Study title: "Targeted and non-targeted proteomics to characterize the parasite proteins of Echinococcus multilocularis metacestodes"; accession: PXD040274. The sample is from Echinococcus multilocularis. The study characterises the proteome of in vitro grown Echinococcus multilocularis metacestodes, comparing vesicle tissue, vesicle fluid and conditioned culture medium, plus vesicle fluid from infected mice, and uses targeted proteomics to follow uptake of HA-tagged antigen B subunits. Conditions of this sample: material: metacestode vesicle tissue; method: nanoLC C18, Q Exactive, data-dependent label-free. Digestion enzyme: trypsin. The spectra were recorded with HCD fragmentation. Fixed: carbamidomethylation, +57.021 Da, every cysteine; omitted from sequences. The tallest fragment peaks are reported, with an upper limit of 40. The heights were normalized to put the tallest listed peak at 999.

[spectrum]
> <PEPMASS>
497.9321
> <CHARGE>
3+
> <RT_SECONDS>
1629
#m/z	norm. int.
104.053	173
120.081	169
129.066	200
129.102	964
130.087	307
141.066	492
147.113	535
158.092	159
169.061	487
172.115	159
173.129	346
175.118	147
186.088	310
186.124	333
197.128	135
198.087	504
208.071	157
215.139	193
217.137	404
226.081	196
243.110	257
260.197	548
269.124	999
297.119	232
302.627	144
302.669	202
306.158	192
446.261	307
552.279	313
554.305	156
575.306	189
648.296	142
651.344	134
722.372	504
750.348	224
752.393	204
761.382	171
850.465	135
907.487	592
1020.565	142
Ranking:
#1 ANGAASLGKFEGELK: 99%
Mods: none | Formula: C65H106N18O22 | Monoisotopic mass: 1490.7729 Da | Share of listed intensity explained: 60% | Bond coverage: 12 of 14 | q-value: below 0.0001
Labelled peaks: 129.102: y1-H2O, 907.487: y8, 260.197: y2, 147.113: y1, 722.372: y6, 169.061: b2-NH3, 186.124: internal GK, 552.279: b12²⁺, 186.088: b2, 446.261: y4, 130.087: y1-NH3, 243.110: b3, 297.119: b4-NH3, 752.393: b9-H2O, 129.066: internal GA, 226.081: b3-NH3, 575.306: y5, 120.081: imm(F), 158.092: a2, 554.305: y10²⁺, 1020.565: y9, 850.465: y7